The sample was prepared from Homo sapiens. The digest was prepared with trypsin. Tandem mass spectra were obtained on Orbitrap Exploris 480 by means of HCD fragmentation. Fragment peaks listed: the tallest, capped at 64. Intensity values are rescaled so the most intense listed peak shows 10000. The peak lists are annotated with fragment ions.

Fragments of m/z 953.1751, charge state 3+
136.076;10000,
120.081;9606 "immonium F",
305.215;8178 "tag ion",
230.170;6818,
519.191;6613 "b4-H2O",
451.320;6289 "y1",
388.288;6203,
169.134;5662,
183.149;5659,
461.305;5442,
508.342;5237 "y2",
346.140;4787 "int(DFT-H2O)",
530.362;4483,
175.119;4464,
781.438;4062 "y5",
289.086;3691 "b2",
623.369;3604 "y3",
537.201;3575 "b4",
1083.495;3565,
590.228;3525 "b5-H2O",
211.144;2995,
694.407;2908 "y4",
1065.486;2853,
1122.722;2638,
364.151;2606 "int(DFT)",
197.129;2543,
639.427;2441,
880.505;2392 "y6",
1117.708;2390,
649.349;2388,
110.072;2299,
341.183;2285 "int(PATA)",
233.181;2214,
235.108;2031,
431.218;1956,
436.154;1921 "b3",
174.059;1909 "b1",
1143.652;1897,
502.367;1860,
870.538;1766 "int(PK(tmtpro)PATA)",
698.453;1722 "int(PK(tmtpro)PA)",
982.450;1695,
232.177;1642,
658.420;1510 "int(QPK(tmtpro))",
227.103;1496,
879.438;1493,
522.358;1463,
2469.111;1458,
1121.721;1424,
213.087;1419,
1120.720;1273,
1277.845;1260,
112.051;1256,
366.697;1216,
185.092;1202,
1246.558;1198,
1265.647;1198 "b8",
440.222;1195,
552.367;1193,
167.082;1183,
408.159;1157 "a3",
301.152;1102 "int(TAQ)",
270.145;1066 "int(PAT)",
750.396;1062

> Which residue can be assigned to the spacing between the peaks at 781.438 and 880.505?
Here the gap is 99.067, a match for valine (V) with its residue mass of 99.068.

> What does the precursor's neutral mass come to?
That works out to 2856.503 Da: (m/z − 1.00728) × 3.

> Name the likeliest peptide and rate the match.
(ac)-MDFTAQPK(tmtpro)PATALCGVVSADGK(tmtpro)
Probability correct: 99%

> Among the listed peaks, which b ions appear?
b1, b2, b3, b4 and b8.

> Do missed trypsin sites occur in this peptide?
No.